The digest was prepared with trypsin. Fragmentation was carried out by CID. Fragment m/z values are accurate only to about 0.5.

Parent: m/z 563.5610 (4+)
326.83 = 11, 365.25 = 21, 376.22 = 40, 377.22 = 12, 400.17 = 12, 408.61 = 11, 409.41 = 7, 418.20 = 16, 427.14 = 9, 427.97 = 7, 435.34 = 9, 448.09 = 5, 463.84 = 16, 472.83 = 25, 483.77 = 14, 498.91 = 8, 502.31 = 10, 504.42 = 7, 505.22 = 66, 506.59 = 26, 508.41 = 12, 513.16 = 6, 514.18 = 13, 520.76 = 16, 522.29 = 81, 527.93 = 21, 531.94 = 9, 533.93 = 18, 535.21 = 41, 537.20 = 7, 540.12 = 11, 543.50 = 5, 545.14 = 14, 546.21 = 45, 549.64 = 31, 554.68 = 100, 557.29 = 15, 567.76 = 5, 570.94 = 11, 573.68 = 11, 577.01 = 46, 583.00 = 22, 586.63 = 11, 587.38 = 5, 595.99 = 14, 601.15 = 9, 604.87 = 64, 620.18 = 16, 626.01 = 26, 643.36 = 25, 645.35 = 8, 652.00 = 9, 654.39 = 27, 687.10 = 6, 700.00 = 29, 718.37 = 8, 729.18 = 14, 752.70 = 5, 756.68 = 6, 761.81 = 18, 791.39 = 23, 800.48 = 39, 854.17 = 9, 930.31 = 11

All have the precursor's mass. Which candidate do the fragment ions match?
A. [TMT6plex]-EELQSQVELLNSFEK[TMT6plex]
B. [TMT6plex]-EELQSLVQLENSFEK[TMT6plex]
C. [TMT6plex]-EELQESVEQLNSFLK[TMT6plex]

A

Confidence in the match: 99%
Peaks accounted for: 522.29 (b7++) | 505.22 (y2) | 604.87 (y8++) | 376.22 (y1) | 800.48 (b12++) | 700.00 (b10++) | 654.39 (y9++) | 643.36 (b9++) | 377.22 (y1 M+1) | 326.83 (y3++) | 718.37 (y10++)